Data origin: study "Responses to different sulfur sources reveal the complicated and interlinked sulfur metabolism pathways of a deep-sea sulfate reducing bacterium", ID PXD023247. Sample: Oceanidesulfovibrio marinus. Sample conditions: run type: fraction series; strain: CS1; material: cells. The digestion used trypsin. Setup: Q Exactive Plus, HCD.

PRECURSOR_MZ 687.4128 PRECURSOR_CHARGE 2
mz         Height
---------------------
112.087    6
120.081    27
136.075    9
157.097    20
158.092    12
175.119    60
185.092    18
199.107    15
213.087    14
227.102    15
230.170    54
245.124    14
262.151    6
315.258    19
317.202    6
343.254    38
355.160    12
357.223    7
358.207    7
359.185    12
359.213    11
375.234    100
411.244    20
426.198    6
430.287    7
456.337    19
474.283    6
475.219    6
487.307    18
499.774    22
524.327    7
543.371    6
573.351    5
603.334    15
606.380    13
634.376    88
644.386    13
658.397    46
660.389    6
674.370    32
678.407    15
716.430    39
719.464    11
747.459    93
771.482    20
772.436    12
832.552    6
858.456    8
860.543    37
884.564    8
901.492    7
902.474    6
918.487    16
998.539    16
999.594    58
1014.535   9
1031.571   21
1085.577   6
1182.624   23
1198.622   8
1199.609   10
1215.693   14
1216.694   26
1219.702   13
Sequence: (+229.16)-LLSDILDLSR (prob. 35%); alternatively (+229.16)-LISDILDLSR (prob. 25%); alternatively (+229.16)-LLSDILDISR (prob. 25%); alternatively (+229.16)-ILSDILDISR (prob. 10%)
Annotation (first sequence): y1 +R (175.119), y2 +S (262.151), y3 +L (375.234), y6 +ILD (716.430), y8 +SD (918.487), y9 +L (1031.571), b1 +(+229.16)-L (343.254), b2 +L (456.337), b3 +S (543.371), b4 +D (658.397), b5 +I (771.482), b6 +L (884.564), b7 +D (999.594), y1-NH3 (158.092), y2-NH3 (245.124), y3-H2O (357.223), y3-NH3 (358.207), a1 (315.258), p-H2O 2+ (678.407), imm. R-NH3 (112.087), whole tag (230.170)